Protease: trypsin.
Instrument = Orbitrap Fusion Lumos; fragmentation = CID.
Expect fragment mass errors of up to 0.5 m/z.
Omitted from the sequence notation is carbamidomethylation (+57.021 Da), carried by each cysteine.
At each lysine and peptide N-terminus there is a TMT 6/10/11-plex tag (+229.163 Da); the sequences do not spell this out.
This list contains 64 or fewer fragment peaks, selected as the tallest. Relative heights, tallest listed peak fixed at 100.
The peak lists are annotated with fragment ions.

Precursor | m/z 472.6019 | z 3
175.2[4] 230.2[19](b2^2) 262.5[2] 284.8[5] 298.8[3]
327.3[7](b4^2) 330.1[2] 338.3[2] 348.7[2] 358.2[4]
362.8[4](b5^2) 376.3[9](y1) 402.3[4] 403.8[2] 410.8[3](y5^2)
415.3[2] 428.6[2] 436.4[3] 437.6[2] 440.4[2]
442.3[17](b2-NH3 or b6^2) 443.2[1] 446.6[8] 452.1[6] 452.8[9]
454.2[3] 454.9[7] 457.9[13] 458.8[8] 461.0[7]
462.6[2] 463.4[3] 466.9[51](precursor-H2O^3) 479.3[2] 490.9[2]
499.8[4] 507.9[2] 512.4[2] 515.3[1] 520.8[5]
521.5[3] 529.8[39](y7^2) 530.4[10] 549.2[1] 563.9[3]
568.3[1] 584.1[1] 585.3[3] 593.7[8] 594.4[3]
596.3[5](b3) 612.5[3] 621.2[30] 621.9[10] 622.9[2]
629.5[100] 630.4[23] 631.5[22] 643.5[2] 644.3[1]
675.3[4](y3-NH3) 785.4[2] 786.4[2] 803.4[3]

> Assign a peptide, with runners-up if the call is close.
QTHGACRK
Confidence: secure, 99%

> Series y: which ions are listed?
y1, y5 and y7.

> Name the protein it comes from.
Serine beta-lactamase-like protein LACTB, mitochondrial (Lactb, D3ZFJ6), residues 474 to 481.

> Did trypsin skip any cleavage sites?
Missed after R7; count 1.